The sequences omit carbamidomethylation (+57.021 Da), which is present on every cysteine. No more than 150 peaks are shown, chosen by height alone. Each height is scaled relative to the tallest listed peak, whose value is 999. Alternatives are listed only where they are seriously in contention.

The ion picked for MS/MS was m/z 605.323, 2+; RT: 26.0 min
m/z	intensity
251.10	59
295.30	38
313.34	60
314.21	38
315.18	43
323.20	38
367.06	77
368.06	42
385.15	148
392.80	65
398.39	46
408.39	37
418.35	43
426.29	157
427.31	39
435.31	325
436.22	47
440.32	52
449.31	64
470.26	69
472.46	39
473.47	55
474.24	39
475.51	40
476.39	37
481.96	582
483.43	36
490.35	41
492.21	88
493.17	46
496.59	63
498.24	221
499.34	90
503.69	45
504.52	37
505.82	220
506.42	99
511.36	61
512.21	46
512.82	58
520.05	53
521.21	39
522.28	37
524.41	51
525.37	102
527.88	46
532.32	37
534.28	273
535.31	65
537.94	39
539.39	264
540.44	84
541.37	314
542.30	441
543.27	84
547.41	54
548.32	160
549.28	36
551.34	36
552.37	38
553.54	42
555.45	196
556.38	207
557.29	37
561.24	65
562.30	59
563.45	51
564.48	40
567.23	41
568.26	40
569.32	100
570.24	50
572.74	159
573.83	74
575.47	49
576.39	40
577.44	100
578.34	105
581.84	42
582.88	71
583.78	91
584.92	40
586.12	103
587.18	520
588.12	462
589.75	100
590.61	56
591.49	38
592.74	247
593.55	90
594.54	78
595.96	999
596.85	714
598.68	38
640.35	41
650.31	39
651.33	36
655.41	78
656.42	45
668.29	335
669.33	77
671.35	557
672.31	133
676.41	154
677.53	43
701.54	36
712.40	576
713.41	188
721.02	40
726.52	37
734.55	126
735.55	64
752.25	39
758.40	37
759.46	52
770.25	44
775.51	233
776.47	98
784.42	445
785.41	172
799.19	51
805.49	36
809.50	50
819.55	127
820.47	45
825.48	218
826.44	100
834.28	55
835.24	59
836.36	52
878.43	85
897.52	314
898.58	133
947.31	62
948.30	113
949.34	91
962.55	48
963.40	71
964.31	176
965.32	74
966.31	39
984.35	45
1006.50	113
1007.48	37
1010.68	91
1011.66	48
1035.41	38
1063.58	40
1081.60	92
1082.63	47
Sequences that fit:
  CSHLGLPIQGK (prob. 0.99)
Modifications: only the fixed ones
Matched intensity: 28%
Bond coverage: 8 of 10
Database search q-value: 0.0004
From protein: Uncharacterized protein (CHLRE_02g093650v5, A8I9I9)
Position in protein: 66-76
Taxon: Chlamydomonas reinhardtii
Observed mass: 1208.631 Da
Annotated peaks: 595.96: precursor-H2O(2+); 481.96: y9(2+); 712.40: y7; 542.30: y5; 668.29: b6; 498.24: b4; 825.48: y8; 713.41: y7 iso1; 385.15: b3; 1006.50: b9; 525.37: y10(2+) or y5-NH3; 826.44: y8 iso1; 499.34: b4 iso1; 878.43: b8; 543.27: y5 iso1; 655.41: y6; 367.06: b3-H2O; 669.33: b6 iso1; 962.55: y9; 315.18: y3-NH3; 1063.58: b10; 650.31: b6-H2O; 1007.48: b9 iso1

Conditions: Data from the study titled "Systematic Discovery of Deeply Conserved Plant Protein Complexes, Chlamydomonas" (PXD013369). Derived from Chlamydomonas reinhardtii. Conditions of this sample: run type: fraction series; material: whole cells; fraction: 50. Digested with trypsin. Fragment ions were generated by CID. Fragments were measured at unit resolution, so match them within 0.5 m/z.